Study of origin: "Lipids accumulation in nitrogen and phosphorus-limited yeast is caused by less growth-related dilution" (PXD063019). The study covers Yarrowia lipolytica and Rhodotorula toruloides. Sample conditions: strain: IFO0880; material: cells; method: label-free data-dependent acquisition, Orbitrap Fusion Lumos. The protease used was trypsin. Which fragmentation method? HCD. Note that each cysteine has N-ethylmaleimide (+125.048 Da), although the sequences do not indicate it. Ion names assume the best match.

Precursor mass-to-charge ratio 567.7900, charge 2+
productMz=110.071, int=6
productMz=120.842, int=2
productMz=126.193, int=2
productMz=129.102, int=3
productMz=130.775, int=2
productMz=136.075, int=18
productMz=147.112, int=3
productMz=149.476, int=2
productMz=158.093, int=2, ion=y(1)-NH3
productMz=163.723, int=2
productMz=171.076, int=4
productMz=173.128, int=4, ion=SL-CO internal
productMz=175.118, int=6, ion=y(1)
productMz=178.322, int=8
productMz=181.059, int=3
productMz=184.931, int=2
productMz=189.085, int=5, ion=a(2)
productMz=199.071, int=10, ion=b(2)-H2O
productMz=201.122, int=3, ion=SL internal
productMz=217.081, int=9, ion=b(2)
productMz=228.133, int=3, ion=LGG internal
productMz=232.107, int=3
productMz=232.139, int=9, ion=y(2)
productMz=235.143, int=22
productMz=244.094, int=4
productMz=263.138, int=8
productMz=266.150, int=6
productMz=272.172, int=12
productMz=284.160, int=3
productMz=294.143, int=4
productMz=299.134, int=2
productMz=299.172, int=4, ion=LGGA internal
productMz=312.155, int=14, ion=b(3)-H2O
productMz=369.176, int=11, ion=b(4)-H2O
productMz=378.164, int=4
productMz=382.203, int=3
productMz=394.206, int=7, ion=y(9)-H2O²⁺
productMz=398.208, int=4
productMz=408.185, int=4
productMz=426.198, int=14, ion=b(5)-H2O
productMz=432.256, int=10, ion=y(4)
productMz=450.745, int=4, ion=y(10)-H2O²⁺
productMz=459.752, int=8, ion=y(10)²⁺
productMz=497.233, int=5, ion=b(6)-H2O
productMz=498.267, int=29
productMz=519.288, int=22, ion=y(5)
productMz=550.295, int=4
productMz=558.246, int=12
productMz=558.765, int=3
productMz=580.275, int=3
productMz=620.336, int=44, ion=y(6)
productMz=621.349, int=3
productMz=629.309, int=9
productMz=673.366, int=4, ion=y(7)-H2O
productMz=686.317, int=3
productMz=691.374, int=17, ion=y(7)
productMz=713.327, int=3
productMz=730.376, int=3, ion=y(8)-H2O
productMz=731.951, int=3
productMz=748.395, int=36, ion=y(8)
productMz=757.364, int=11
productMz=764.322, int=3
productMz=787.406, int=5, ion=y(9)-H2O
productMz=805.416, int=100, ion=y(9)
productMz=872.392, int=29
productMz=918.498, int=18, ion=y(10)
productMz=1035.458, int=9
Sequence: ESLGGATSSLGR
Probability: 99%
Lower-ranked matches: nothing close
Modifications: none | Formula: C45H79N15O19 | Theoretical neutral mass: 1133.5677 Da | Precursor error: -2.0 ppm | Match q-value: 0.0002 | Precursor neutral mass: 1133.565 Da